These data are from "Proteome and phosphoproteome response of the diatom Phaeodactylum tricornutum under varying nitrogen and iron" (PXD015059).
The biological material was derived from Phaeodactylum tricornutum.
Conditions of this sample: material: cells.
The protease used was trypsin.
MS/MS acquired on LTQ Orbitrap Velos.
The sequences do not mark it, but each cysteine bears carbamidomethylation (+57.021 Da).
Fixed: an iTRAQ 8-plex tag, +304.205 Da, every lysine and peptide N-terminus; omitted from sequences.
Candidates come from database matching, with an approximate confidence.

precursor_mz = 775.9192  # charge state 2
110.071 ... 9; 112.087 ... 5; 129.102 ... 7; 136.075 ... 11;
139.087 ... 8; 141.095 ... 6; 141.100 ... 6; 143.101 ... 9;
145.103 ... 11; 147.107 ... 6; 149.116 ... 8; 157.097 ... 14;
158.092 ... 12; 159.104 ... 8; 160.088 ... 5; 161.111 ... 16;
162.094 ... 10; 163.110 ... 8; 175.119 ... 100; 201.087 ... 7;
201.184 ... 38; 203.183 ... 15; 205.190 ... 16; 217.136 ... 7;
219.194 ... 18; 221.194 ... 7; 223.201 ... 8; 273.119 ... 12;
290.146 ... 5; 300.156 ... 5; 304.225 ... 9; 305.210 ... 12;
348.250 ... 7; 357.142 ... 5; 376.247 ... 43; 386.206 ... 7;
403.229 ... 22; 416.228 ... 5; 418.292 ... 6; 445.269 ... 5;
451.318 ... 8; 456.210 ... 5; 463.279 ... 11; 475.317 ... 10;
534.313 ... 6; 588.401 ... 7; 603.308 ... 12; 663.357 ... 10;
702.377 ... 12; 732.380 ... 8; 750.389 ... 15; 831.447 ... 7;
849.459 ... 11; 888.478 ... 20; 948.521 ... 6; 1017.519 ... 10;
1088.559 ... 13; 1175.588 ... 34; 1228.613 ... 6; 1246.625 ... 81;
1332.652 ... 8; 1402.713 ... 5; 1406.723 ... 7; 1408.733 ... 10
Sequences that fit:
#1 ASAQ(+0.98)SVVAELDR (secure, 99%)
Mods: deamidation on Q4; Chemical formula: C58[13C]7H111N18[15N]O24; Error: -1.0 ppm; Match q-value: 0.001; Protein: Carboxy-lyase (PHATRDRAFT_56476, B7G2T9); Residues: 605-616; Measured neutral mass: 1549.824 Da; Order not fixed by the main ion series: A8-E9
Assignments:
- y1, 175.12
- b1, 376.25
- y11, 1175.59
- y3, 403.23
- y8, 888.48
- b5, 750.39
- y10, 1088.56
- y1-NH3, 158.09
- y6, 702.38
- y2-NH3, 273.12
- y5, 603.31
- whole tag, 305.21
- b2, 463.28
- b6, 849.46
- y9, 1017.52
- b4, 663.36
- b5-H2O, 732.38
- y3-NH3, 386.21
- b6-H2O, 831.45
- a1, 348.25
- internal AQ(+0.98), 201.09
- b3, 534.31
- b7, 948.52
- b2-H2O, 445.27
- y2, 290.15
- immonium R-NH3, 112.09
- internal VAE, 300.16